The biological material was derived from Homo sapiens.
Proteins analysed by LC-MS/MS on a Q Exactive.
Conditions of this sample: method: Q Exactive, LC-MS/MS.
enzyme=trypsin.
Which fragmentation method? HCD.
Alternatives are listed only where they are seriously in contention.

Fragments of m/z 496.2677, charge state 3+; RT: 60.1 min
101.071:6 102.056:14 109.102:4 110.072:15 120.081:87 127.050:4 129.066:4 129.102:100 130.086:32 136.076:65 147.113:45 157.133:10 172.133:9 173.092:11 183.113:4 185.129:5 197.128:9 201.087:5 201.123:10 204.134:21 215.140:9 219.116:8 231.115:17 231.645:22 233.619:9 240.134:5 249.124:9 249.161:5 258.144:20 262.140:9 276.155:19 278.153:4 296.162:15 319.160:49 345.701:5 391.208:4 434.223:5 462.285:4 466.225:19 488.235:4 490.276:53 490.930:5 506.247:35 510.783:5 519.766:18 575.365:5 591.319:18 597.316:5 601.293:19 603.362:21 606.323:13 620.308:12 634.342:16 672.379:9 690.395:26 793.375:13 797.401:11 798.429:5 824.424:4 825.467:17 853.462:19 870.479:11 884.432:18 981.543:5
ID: FRSVISYKTEEK
Probability: 0.99
Lower-ranked matches: -
Chemical formula: C67H107N17O21
Theoretical neutral mass: 1485.7827 Da
Mass error: -1.0 ppm
Intensity explained: 61%
Backbone bonds with an ion: 8 of 11
From protein: ATP synthase F(1) complex subunit gamma, mitochondrial (ATP5F1C, P36542)
Species: Homo sapiens
Measured neutral mass: 1485.781 Da
Order taken from the database: F1-S3, T9-E10
Identified fragments:
| m/z | ion |
|---|---|
| 147.113 | y1+ |
| 276.155 | y2+ |
| 506.247 | y4+ |
| 634.342 | y5+ |
| 797.401 | y6+ |
| 884.432 | y7+ |
| 391.208 | b3+ |
| 490.276 | b4+ |
| 603.362 | b5+ |
| 690.395 | b6+ |
| 345.701 | b6++ |
| 853.462 | b7+ |
| 981.543 | b8+ |
| 606.323 | b10++ |
| 129.102 | y1-H2O+ |
| 130.086 | y1-NH3+ |
| 258.144 | y2-H2O+ |
| 488.235 | y4-H2O+ |
| 672.379 | b6-H2O+ |
| 597.316 | b10-H2O++ |
| 462.285 | a4+ |
| 575.365 | a5+ |
| 183.113 | internal IS-H2O |
| 201.123 | internal IS |
| 102.056 | immonium E |
| 120.081 | immonium F |
| 136.076 | immonium Y |